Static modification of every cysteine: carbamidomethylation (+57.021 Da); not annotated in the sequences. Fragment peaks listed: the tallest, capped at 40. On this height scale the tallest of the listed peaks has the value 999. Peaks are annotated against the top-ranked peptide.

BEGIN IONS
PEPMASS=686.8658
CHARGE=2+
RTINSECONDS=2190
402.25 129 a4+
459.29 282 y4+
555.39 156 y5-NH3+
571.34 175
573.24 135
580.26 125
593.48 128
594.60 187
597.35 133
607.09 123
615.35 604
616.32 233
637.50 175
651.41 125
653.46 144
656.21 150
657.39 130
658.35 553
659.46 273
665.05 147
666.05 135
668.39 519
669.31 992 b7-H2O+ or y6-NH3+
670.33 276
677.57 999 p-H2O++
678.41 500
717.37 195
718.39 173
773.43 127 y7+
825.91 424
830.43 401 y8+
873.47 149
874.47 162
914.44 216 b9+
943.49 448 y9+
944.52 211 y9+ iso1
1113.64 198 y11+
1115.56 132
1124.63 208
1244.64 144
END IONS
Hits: {"MQGIIGSNLPSQK": "90%"}
PTMs: none
Chemical formula: C58H101N17O19S
Monoisotopic mass: 1371.7180 Da
Mass error: -0.7 ppm
Share of listed intensity explained: 39%
Source protein: Intraflagellar transport protein 74 (IFT74, Q6RCE1)
Taxon: Chlamydomonas reinhardtii
Observed mass: 1371.717 Da
Order taken from the database: M1-Q2, G3-I4, S7-L9, P10-K13

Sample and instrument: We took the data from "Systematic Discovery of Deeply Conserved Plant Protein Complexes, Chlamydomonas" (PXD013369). Sample source (organism): Chlamydomonas reinhardtii. Conditions of this sample: run type: fraction series; material: whole cells; fraction: 50. Digest: trypsin. Fragmentation type: CID. The fragment scans are low resolution (about ±0.5 m/z).